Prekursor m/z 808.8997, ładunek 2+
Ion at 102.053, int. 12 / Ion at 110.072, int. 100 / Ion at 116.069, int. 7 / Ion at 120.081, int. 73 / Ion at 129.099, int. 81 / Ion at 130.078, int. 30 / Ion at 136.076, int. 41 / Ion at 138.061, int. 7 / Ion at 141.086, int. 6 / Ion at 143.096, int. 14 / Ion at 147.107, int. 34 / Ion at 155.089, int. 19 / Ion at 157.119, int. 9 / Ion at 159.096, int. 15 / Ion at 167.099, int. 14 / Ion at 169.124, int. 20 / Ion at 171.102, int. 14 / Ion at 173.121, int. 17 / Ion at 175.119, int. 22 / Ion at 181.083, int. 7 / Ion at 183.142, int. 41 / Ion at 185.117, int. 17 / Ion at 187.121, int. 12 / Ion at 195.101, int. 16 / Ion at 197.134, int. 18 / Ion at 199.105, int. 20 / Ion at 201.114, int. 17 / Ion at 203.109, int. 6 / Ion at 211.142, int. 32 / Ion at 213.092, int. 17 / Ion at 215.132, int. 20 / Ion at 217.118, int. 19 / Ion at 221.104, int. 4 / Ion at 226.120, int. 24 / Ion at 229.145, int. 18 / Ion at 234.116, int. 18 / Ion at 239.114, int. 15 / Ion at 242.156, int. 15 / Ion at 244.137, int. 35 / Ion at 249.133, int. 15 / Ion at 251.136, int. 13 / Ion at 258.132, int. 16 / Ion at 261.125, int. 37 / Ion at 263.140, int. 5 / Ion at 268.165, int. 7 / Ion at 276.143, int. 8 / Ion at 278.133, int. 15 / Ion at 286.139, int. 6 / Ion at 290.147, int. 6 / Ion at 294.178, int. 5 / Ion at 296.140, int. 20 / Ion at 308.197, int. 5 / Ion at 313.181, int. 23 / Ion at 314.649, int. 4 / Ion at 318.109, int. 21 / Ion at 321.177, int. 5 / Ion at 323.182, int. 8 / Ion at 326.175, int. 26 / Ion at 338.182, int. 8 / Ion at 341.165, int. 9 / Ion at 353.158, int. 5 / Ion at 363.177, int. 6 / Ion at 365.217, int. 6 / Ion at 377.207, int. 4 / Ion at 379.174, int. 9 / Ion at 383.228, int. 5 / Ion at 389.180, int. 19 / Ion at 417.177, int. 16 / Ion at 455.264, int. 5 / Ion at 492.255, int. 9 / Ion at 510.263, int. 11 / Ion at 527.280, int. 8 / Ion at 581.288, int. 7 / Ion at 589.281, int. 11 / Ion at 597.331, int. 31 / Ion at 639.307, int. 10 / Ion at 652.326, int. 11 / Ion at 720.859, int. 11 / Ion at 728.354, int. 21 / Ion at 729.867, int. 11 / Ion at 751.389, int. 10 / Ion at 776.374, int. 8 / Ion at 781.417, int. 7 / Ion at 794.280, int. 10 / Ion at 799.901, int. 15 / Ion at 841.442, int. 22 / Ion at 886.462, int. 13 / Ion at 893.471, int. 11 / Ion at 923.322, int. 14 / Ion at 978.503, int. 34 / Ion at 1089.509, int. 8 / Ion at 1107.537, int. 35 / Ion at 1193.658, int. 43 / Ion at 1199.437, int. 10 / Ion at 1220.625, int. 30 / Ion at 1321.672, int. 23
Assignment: GTHTLEHLFAGFMR
Conf.: 99%
Modifications: none | Formula: C73H109N21O19S | Calculated mass: 1615.7929 Da | Error: -5.0 ppm | Intensity explained: 29% | Bonds covered: 10 of 13 | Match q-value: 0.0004 | Protein: S-ribosylhomocysteine lyase (luxS, A8FMQ4) | Protein positions: 52-65 | Order not shown by the fragments: G1-T2, G11-M13
Fragment matches: imm H at 110.072 | imm F at 120.081 | y1 at 175.119 | b3 at 296.140 | b4-H2O at 379.174 | b5-H2O at 492.255 | b5 at 510.263 | y5 at 581.288 | b6 at 639.307 | y11-H2O^2 at 652.326 | y12-H2O^2 at 720.859 | y6 at 728.354 | y12^2 at 729.867 | b7 at 776.374 | prec-H2O^2 at 799.901 | y7 at 841.442 | y8 at 978.503 | y9-H2O at 1089.509 | b10 at 1107.537 | y10 at 1220.625 | y11 at 1321.672

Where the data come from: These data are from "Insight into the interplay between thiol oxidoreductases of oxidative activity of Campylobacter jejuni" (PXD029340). The specimen is from Campylobacter jejuni subsp. jejuni 81116. Proteins were proteolysed with trypsin. Instrument: Q Exactive.